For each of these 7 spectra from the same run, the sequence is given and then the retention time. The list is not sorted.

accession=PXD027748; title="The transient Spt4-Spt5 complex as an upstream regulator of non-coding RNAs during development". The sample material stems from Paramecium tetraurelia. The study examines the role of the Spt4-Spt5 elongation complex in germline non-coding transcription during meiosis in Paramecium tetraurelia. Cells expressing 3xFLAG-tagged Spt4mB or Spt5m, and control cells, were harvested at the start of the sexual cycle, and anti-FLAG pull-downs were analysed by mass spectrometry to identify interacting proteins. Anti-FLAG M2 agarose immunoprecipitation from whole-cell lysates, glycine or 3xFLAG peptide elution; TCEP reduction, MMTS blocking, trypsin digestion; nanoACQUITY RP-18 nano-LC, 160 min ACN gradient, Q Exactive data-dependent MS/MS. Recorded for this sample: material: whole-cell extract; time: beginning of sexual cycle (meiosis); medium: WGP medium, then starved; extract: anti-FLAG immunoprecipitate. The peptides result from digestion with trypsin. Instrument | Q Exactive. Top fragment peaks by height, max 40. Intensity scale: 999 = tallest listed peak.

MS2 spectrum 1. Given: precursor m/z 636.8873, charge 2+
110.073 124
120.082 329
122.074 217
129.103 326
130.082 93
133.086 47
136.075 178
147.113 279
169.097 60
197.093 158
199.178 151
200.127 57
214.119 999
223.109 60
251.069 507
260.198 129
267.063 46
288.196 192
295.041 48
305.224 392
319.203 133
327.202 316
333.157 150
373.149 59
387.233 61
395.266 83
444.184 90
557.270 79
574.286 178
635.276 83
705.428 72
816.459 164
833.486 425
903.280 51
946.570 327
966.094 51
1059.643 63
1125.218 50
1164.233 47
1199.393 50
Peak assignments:
120.082	Imm-F
129.103	y1-H2O
147.113	y1
197.093	b2-NH3
214.119	b2
260.198	y2
327.202	b3
333.157	internal NFA
705.428	y6
816.459	y7-NH3
833.486	y7
946.570	y8
1059.643	y9
Peptide call: VNLIQNFAIIK - 0.99
RT: 111.7 min

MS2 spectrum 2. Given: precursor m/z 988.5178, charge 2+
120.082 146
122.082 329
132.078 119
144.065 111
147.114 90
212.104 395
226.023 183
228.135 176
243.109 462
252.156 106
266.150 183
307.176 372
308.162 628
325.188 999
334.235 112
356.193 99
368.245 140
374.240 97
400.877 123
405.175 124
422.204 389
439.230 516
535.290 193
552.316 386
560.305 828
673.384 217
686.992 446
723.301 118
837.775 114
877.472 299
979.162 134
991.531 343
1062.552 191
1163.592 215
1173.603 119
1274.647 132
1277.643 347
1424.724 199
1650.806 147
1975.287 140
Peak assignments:
120.082	Imm-F
147.114	y1
212.104	b2
228.135	internal IN
243.109	internal ANG
307.176	b3-H2O
308.162	b3-NH3
325.188	b3
374.240	y3
422.204	b4-NH3
439.230	b4
535.290	b5-NH3
552.316	b5
560.305	y5
673.384	y6
877.472	y8
991.531	y9
1062.552	y10
1163.592	y11
1277.643	y12
1424.724	y13
Peptide call: NPINLFNTANGFIGENLK - 0.99
RT: 122.1 min

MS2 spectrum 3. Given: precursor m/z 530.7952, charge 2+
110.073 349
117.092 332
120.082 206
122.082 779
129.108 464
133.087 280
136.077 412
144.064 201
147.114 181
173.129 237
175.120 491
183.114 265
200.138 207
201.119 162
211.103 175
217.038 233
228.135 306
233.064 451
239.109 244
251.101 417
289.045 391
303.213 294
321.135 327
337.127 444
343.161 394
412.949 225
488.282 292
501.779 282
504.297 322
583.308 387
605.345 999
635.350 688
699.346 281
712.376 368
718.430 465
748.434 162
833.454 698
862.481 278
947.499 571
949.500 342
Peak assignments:
175.120	y1
200.138	a2
228.135	b2
343.161	b3
504.297	y4
605.345	y5
718.430	y6
833.454	y7
947.499	y8
Peptide call: LNDLTLICR - 0.99
RT: 85.8 min

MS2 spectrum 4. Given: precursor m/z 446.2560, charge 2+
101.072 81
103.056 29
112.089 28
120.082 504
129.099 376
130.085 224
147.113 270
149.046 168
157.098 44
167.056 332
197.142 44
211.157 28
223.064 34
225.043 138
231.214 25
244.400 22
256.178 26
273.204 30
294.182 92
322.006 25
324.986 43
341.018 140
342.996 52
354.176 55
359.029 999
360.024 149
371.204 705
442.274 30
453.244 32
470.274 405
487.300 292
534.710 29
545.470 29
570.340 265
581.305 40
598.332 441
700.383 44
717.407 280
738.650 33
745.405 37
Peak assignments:
101.072	Imm-Q
112.089	Imm-R-NH3
120.082	Imm-F
130.085	y1-NH3
147.113	y1
256.178	b2
294.182	y2
354.176	b3-NH3
371.204	b3
453.244	b4-NH3
470.274	b4
570.340	a5
581.305	b5-NH3
598.332	b5
717.407	a6
745.405	b6
Peptide call: RVDVQFK - 0.99
RT: 36.1 min

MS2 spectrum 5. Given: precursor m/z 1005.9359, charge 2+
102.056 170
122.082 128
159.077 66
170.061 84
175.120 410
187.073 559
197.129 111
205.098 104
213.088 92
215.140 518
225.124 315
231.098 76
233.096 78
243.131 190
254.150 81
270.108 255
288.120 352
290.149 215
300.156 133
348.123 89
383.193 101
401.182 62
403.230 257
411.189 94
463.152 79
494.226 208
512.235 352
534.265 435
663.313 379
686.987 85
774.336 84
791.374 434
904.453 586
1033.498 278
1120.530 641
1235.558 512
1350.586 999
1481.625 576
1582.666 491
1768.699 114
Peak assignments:
102.056	a1
159.077	internal GE-CO
175.120	y1
187.073	internal GE
213.088	internal ET-H2O
215.140	a2
225.124	b2-H2O
231.098	internal ET
233.096	internal TM
243.131	b2
270.108	internal GET-H2O
288.120	internal GET
290.149	y2
300.156	b3
348.123	internal TMD
403.230	y3
411.189	b4-H2O
463.152	internal TMDD
512.235	b5-H2O
534.265	y4
663.313	y5
774.336	y6-NH3
791.374	y6
904.453	y7
1033.498	y8
1120.530	y9
1235.558	y10
1350.586	y11
1481.625	y12
1582.666	y13
Peptide call: ELGETMDDSELQEMIDR - 0.99
RT: 100.2 min

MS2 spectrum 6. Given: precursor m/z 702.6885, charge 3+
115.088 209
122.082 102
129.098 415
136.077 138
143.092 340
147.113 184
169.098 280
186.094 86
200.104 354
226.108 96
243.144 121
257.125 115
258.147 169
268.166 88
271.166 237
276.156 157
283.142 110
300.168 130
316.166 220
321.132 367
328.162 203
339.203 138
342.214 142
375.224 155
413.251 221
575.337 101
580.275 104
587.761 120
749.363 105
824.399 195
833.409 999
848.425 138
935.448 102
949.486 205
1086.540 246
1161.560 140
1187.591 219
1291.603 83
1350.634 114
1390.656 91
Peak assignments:
115.088	a2
136.077	Imm-Y
147.113	y1
169.098	internal PA
200.104	b3
257.125	internal AGAG
258.147	y2-H2O
268.166	internal GIP
276.156	y2
300.168	a5
316.166	internal PAF
328.162	b5
339.203	internal AGIP
375.224	y3
575.337	y5
580.275	internal PAFYT
749.363	y13++
824.399	y15-H2O++
833.409	y15++
848.425	y8
949.486	y9
1086.540	y10
1187.591	y11
Peptide call: AAGAGIPAFYTHTGTDTVVEK - 0.99
RT: 74.1 min

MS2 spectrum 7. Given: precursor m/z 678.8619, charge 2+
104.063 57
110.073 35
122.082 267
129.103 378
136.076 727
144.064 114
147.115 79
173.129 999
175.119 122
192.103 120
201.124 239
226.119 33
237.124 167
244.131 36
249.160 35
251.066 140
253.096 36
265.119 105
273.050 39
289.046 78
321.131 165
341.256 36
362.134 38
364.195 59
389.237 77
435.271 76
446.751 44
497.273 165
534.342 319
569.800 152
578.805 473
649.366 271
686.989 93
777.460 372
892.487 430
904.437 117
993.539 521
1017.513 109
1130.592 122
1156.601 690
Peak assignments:
136.076	Imm-Y
173.129	a2
175.119	y1
201.124	b2
237.124	internal YT-CO
244.131	internal DK
265.119	internal YT
389.237	y6++
435.271	y3
446.751	y7++
497.273	y8++
534.342	y4
569.800	y9-H2O++
578.805	y9++
649.366	y5
777.460	y6
892.487	y7
904.437	b8-H2O
993.539	y8
1156.601	y9
Peptide call: SIYTDKDVFLR - 0.99
RT: 73.3 min